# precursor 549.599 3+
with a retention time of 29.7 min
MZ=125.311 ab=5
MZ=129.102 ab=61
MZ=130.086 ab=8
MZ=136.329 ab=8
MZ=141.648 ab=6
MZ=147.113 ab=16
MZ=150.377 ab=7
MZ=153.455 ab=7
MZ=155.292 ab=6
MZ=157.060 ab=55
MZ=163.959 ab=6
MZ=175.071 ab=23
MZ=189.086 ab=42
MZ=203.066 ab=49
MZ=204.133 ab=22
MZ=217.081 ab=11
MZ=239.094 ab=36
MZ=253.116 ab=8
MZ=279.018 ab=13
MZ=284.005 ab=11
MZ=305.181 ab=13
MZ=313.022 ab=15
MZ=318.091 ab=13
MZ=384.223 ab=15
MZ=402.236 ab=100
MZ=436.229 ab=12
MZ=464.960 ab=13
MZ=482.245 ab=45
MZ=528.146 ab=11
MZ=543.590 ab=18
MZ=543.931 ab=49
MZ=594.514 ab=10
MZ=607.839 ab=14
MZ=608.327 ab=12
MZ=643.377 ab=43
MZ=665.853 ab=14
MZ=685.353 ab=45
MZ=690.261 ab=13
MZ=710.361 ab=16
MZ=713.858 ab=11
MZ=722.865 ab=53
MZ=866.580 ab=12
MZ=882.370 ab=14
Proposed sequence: SDDDKEKGEGALPTGK (99%)
Monoisotopic mass: 1645.7795 Da
Matched intensity: 54%
Protein match: Protein LYRIC (MTDH, Q86UE4)
Residues: 426-441
Protein's organism: Homo sapiens
Neutral mass: 1645.775 Da
Order taken from the database: S1-D2, K5-E6, K7-E9, G10-L12
Peaks accounted for: y1-H2O = 129.102, y1-NH3 = 130.086, y1 = 147.113, a2 = 175.071, b2 = 203.066, y2 = 204.133, y3 = 305.181, b3 = 318.091, y4-H2O = 384.223, y4 = 402.236, y14 3+ = 482.245, p-H2O 3+ = 543.590, y12 2+ = 607.839, y7 = 643.377, b6 = 690.261, y14-H2O 2+ = 713.858, y14 2+ = 722.865

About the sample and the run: Biological source: Homo sapiens. The data were collected using HCD fragmentation.